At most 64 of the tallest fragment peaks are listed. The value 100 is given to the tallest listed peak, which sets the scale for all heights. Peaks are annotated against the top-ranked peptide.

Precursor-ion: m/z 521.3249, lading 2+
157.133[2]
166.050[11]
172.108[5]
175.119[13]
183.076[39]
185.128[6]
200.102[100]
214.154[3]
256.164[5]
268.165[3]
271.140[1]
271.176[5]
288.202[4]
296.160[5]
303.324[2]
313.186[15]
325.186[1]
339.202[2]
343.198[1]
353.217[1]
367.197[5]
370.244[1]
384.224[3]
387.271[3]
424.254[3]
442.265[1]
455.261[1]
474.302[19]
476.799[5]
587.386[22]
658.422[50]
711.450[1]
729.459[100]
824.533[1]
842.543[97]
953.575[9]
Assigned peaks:
729.459: y7
200.102: b2
842.543: y8
658.422: y6
183.076: b2-NH3
587.386: y5
474.302: y4
313.186: b3
175.119: y1
953.575: y9-NH3
185.128: IA internal
296.160: b3-NH3
271.176: y2-NH3
256.164: IAA internal
172.108: a2
367.197: b4-NH3
476.799: y9-H2O²⁺
288.202: y2
387.271: y3
384.224: b4
157.133: IA-CO internal
711.450: y7-H2O
824.533: y8-H2O
370.244: y3-NH3
343.198: AALS internal
455.261: b5
Rank 1: AQIAALSVIR (prob. 0.99)
Mods: none
Elemental formula: C46H84N14O13
Explained intensity: 95%
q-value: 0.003
Termini: one end was not made by the enzyme
Residues the ladder does not order: A1-Q2

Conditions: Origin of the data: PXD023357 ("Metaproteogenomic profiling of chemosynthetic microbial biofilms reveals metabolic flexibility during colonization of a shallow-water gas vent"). Sample details: organism: microbial mat metagenome (Epsilon- and Gammaproteobacteria); material: filamentous microbial biofilm; setting: shallow-water marine gas vent, about 3 m depth; extract: total protein, Laemmli buffer and urea, in-gel trypsin digest; method: label-free nanoLC-MS/MS, C18, Q Exactive HF, data-dependent acquisition. Protease for the digest: trypsin.